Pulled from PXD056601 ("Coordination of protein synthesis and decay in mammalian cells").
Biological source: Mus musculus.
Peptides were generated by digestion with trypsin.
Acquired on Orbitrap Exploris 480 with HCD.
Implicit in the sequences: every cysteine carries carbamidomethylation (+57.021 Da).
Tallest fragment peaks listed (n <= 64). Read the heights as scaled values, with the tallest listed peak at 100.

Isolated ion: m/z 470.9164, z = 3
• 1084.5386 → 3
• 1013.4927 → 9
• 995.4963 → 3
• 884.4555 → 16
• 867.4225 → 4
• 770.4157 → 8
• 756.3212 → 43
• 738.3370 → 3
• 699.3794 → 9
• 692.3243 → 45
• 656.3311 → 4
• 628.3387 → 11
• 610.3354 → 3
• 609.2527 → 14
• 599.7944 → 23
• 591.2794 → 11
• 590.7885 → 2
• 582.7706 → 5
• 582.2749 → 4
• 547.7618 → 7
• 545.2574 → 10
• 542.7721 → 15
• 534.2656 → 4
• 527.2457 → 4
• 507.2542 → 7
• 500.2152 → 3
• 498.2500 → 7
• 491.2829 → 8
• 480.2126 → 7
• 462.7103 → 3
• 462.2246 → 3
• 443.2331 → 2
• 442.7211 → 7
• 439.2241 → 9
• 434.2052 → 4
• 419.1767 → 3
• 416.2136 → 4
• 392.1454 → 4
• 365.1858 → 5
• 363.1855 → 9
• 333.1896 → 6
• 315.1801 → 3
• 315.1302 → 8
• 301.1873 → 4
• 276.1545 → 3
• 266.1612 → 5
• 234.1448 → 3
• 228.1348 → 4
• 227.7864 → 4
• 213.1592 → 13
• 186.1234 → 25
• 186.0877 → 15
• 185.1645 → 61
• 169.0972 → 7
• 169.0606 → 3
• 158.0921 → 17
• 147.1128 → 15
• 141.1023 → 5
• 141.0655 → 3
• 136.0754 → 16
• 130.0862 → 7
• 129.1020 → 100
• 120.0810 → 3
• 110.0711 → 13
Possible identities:
- VINAENAAHKSEK - 0.99
Modified residues: none; Elemental formula: C59H99N19O21; Matched intensity: 55%; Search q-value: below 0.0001; Observed mass: 1409.727 Da; Stretches of unproven order: none
Fragment ions:
129.1020 → y1-H2O
185.1645 → a2
599.7944 → y11(2+)
884.4555 → y8
147.1128 → y1
542.7721 → y10(2+)
110.0711 → Imm-H
213.1592 → b2
628.3387 → y5
591.2794 → y11-NH3(2+)
363.1855 → y3
699.3794 → y6
1013.4927 → y9
491.2829 → y4
315.1302 → internal NAE
770.4157 → y7
130.0862 → y1-NH3
498.2500 → y9-H2O(2+)
507.2542 → y9(2+)
656.3311 → y12(2+)
534.2656 → y10-NH3(2+)
867.4225 → y8-NH3
1084.5386 → y10
995.4963 → y9-H2O
276.1545 → y2
610.3354 → y5-H2O
590.7885 → y11-H2O(2+)
Probably mixed in: GKFEDM(ox)AK, 2+, precursor 471.22. Ions: b2 186.1234, b3 333.1896, y3 365.1858, y4 480.2126, y5 609.2527, y6 756.3212